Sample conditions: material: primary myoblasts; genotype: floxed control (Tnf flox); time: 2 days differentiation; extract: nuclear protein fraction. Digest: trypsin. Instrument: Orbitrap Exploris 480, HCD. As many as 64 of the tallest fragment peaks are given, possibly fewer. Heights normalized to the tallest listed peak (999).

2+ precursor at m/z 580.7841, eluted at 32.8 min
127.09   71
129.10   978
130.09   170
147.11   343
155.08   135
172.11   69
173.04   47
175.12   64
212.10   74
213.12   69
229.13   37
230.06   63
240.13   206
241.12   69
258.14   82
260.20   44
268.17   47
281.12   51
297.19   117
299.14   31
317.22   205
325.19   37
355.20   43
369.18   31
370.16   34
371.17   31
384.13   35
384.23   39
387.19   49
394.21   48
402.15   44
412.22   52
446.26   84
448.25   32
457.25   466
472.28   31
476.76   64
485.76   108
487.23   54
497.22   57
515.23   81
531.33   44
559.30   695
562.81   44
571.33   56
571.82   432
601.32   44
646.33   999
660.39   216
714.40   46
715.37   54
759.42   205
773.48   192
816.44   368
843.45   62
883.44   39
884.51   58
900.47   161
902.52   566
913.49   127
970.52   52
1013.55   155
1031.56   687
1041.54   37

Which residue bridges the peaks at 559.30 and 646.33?
Peak-to-peak difference 87.03; matches serine (S), residue mass 87.03.

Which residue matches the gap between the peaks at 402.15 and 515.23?
Gap 113.08: leucine or isoleucine (L/I), residue mass 113.08.

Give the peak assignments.
173.04 [b2-H2O], 175.12 [y1], 212.10 [internal-GPG], 230.06 [b3-H2O], 240.13 [internal-GLS-H2O], 258.14 [internal-GLS], 268.17 [internal-PGL], 299.14 [internal-SGPG], 325.19 [internal-GPGL], 355.20 [internal-PGLS], 384.13 [b5-H2O], 402.15 [b5], 448.25 [y9-H2O^2], 457.25 [y9^2], 476.76 [y10-H2O^2], 485.76 [y10^2], 487.23 [a6], 497.22 [b6-H2O], 515.23 [b6], 559.30 [y5], 646.33 [y6], 759.42 [y7], 816.44 [y8], 913.49 [y9], 970.52 [y10]

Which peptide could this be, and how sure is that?
1. CSGPGLSPGMVR, 0.99